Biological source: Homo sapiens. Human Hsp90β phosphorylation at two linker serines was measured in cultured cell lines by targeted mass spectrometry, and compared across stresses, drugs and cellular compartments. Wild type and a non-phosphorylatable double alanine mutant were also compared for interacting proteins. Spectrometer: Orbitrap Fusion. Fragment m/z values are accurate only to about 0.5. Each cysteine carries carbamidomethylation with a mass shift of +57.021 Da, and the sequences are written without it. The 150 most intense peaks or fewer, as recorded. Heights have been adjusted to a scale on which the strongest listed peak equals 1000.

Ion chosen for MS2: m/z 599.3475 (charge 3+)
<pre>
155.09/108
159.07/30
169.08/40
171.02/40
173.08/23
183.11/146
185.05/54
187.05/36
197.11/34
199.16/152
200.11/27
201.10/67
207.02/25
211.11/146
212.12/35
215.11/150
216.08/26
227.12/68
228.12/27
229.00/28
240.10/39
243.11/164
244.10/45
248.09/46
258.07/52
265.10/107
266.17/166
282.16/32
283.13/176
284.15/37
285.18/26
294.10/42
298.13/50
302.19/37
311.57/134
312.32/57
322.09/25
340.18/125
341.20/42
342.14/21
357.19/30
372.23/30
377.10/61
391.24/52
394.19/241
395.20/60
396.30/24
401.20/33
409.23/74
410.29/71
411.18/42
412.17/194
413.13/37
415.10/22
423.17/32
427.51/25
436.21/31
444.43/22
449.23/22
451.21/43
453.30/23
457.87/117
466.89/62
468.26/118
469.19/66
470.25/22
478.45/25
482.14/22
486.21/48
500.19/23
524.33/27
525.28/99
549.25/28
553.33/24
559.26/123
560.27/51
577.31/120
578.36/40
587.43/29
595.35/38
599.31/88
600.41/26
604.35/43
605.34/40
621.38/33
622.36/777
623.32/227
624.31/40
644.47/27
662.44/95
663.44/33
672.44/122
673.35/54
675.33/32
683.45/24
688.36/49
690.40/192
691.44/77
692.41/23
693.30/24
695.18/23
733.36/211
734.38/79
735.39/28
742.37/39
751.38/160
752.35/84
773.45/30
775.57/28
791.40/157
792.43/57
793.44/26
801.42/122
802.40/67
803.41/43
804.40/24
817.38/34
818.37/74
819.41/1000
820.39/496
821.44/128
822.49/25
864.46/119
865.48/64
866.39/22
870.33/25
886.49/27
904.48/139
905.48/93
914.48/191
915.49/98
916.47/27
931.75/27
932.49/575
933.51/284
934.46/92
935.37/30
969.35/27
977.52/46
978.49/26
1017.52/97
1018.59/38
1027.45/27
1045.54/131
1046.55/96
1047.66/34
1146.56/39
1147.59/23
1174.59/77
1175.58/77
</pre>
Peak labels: {"155.09": "y1", "283.13": "y2", "412.17": "y3", "525.28": "y4", "622.36": "y5", "751.38": "y6", "864.46": "y7", "977.52": "y8", "243.11": "b2", "409.23": "b3", "577.31": "b5", "690.40": "b6", "819.41": "b7", "932.49": "b8", "1045.54": "b9", "1174.59": "b10", "265.10": "y2-H2O", "266.17": "y2-NH3", "394.19": "y3-H2O", "604.35": "y5-H2O", "733.36": "y6-H2O", "391.24": "b3-H2O", "559.26": "b5-H2O", "672.44": "b6-H2O", "801.42": "b7-H2O", "914.48": "b8-H2O", "457.87": "b8-H2O^2+", "215.11": "a2", "413.13": "y3 isotope", "578.36": "b5 isotope", "623.32": "y5 isotope", "691.44": "b6 isotope", "752.35": "y6 isotope", "820.39": "b7 isotope", "865.48": "y7 isotope", "915.49": "b8-H2O isotope", "933.51": "b8 isotope", "978.49": "y8 isotope", "1046.55": "b9 isotope"}
Sequence: EIR[Label:13C(6)15N(4)]PALELLEPIEQK[Label:13C(6)15N(2)]
Match probability: 0.99
Mods: a heavy SILAC label on R3 and a heavy SILAC label on K15
Chemical formula: C68[13C]12H136N14[15N]6O25
Theoretical neutral mass: 1795.0210 Da
Error: -0.2 ppm
Intensity explained: 58%
Source protein: Rab GDP dissociation inhibitor beta (GDI2, P50395)
Protein's organism: Homo sapiens
Measured neutral mass: 1795.021 Da